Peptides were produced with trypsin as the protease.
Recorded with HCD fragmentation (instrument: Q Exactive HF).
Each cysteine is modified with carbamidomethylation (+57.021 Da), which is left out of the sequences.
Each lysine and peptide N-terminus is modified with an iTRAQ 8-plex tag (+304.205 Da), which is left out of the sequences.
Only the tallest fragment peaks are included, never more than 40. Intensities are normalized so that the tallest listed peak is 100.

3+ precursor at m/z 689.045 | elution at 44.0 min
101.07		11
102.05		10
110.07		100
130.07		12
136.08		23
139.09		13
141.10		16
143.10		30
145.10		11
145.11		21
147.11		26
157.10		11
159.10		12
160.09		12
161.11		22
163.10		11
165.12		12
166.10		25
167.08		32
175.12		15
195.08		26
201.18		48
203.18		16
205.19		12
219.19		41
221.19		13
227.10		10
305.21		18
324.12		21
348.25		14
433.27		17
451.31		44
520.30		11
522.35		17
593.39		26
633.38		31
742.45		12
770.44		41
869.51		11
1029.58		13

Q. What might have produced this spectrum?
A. QSLHVPS(+79.97)PELAAK
Reliability: confident

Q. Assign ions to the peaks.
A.
* 101.07 = immonium Q
* 102.05 = immonium E
* 110.07 = immonium H
* 305.21 = tag ion
* 433.27 = b1
* 451.31 = y1
* 520.30 = b2
* 522.35 = y2
* 593.39 = y3
* 633.38 = b3
* 770.44 = b4
* 869.51 = b5

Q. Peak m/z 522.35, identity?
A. The peak at m/z 522.35 belongs to y2, i.e. the last 2 residues (AK), charge 1+.

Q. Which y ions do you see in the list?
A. y1, y2 and y3.